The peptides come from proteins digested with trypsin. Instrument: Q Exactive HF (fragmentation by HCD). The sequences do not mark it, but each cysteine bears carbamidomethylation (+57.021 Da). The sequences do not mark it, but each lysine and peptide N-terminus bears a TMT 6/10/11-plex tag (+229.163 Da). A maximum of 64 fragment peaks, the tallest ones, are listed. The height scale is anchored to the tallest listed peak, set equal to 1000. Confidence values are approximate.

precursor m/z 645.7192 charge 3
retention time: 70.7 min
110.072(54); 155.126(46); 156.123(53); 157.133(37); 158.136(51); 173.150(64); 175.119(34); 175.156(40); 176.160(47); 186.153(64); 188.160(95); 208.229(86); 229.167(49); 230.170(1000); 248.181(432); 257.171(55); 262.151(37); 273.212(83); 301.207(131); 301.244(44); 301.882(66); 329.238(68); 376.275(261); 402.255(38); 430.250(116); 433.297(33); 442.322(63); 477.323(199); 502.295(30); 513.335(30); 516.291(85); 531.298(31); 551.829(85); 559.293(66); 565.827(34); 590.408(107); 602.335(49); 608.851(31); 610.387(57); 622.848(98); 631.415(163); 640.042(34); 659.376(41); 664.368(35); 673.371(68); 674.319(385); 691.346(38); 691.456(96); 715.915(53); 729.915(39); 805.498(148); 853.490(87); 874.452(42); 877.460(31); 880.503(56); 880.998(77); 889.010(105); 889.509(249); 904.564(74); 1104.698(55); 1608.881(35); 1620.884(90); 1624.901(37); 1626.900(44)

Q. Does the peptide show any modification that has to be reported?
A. Nope.

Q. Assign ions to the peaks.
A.
376.28 y1 +K
477.32 y2 +T
590.41 y3 +L
691.46 y4 +T
805.50 y5 +N
904.56 y6 +V
631.42 y7^2 +K
301.21 b1 +A
430.25 b2 +E
559.29 b3 +E
674.32 b4 +D
516.29 b5^2 +K
565.83 b6^2 +V
622.85 b7^2 +N
673.37 b8^2 +T
729.92 b9^2 +L
664.37 b8-H2O^2
273.21 a1
402.26 a2
531.30 a3
640.04 prec-NH3^3
602.34 internal EDK
230.17 tag ion

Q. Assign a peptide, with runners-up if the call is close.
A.
1. AEEDKVNTLTK (confidence 0.99)

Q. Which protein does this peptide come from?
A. Myosin-2 (Myh2, G3UW82), residues 1019 to 1029 (shared; other genes: 5).

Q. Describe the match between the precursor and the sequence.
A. The computed m/z is 645.7170; the error is therefore +3.3 ppm.

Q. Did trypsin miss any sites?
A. After K5; 1 in total.

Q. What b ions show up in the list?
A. b1, b2, b3, b4, b5, b6, b7, b8 and b9.